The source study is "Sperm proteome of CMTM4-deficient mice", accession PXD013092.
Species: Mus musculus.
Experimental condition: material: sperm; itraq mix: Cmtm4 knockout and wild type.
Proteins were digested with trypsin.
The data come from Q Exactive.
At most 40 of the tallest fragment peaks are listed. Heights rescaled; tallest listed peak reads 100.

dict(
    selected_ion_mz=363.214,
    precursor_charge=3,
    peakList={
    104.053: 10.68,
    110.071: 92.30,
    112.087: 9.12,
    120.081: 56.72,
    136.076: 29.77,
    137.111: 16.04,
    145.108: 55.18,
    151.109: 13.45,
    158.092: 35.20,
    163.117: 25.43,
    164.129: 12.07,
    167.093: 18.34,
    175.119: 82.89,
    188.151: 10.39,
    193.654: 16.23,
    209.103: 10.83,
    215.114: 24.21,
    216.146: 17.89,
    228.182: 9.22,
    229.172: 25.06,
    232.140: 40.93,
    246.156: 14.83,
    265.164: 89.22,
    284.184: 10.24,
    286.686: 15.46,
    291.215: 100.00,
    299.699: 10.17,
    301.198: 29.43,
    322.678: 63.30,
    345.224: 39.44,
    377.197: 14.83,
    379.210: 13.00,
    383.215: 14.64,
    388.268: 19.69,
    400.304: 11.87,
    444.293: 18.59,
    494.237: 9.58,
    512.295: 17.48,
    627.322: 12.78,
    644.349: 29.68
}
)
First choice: [iTRAQ4plex]-RIDDVLGR (99%)
Intensity explained: 46%
Backbone bonds with an ion: 6 of 7
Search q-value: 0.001
Interpreted peaks:
| m/z | ion |
|---|---|
| 112.087 | imm(R-NH3) |
| 145.108 | tag ion |
| 151.109 | b1^2 |
| 158.092 | y1-NH3 |
| 175.119 | y1 |
| 215.114 | y2-NH3 |
| 232.140 | y2 |
| 265.164 | b3^2 |
| 322.678 | b4^2 |
| 345.224 | y3 |
| 444.293 | y4 |
| 512.295 | b3-NH3 |
| 627.322 | b4-NH3 |
| 644.349 | b4 |